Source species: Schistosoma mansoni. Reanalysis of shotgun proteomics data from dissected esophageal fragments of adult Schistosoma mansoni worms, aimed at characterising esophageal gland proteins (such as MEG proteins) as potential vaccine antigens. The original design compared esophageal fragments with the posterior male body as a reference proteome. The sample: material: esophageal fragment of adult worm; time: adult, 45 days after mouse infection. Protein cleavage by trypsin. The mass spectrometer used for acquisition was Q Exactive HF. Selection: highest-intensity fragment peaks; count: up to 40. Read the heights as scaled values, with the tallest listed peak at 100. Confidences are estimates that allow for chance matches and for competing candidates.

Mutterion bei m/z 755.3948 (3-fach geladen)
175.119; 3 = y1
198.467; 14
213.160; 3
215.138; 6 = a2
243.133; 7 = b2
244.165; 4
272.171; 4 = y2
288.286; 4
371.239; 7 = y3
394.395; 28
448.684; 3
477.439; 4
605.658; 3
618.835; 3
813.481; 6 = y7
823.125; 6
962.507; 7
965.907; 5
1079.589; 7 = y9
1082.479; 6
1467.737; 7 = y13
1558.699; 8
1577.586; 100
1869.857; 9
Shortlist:
* IEDNIIVTETGHELLTDVPR, probable
Elemental formula: C98H162N26O35
Precursor error: -3.1 ppm
Explained intensity: 18%
Protein match: Xaa-Pro dipeptidase (A0A3Q0KJ07)
Order not shown by the fragments: I1-E2, D3-V7, T8-G11, H12-E13, L14-D17